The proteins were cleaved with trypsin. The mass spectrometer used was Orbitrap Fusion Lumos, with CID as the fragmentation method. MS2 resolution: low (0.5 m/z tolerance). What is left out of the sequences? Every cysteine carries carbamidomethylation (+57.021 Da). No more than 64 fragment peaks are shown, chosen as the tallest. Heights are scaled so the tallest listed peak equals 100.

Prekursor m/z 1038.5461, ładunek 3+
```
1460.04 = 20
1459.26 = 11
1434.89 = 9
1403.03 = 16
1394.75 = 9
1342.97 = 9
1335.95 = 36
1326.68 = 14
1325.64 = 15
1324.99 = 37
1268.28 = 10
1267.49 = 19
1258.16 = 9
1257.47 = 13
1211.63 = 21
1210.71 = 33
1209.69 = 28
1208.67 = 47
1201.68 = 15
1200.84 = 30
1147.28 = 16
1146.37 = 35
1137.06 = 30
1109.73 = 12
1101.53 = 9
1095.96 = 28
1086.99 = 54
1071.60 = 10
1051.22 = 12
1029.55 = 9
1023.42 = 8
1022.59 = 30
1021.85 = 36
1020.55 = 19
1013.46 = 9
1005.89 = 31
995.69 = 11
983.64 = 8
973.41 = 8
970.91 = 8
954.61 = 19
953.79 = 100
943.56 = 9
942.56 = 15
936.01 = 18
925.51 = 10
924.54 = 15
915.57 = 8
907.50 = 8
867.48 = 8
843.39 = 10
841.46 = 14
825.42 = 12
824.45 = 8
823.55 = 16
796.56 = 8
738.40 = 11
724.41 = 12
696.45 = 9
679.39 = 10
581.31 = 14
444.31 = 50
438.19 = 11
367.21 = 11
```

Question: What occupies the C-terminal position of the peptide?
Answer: The residue is arginine (R).

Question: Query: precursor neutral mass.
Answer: 3112.616 Da, from (m/z − 1.00728) × 3.

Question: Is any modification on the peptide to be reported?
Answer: No.

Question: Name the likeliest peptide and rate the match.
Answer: VPLGVDLETFHPSMRPQGLPTPQGDGVIR
Est. probability: 0.99

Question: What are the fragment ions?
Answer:
953.79  y18(2+)
1086.99  b20(2+)
444.31  y4
1208.67  b11
1324.99  y24(2+)
1335.95  b25(2+)
1021.85  y19(2+)
1146.37  y21(2+)
1210.71  y22(2+)
1005.89  y28(3+)
1137.06  b21(2+)
1209.69  y12
1267.49  y23(2+)
1403.03  y26(2+)
823.55  b8
942.56  y9
924.54  b9
581.31  b6
841.46  y8
1459.26  y27(2+)
367.21  b4
1071.60  b10
1434.89  y14
943.56  y9 13C
907.50  b9-NH3

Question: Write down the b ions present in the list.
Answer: b4, b6, b8, b9, b10, b11, b20, b21 and b25.

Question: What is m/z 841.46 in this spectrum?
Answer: Identity of m/z 841.46: y8 - the last 8 residues (PQGDGVIR), charge 1+.

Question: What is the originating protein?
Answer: Glycosyl transferase (H641_09633, U1GDH2), residues 174 to 202.